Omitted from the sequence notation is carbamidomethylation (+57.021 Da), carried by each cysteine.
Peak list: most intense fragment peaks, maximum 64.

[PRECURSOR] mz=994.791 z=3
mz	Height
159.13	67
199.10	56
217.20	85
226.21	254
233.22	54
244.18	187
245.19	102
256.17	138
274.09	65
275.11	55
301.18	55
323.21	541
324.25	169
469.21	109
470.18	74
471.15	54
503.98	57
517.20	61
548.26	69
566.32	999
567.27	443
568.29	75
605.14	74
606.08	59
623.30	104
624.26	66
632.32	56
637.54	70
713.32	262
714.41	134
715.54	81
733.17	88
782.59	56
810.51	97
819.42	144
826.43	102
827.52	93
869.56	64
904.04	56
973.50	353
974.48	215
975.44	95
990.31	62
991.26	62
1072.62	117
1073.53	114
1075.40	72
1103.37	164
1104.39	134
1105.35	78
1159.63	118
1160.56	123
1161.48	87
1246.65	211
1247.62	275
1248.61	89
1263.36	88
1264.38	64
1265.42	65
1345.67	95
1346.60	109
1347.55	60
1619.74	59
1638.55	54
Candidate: no peptide assigned
Neutral mass: 2981.351 Da

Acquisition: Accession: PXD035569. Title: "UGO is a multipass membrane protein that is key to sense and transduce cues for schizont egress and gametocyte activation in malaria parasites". Sampled organism(s): Plasmodium berghei ANKA. Recorded for this sample: strain: ANKA; material: purified gametocytes; extract: co-immunoprecipitation, on-bead trypsin digest. The proteins underwent trypsin digestion. Instrument | Orbitrap Fusion Lumos. Fragment tolerance: 0.5 m/z.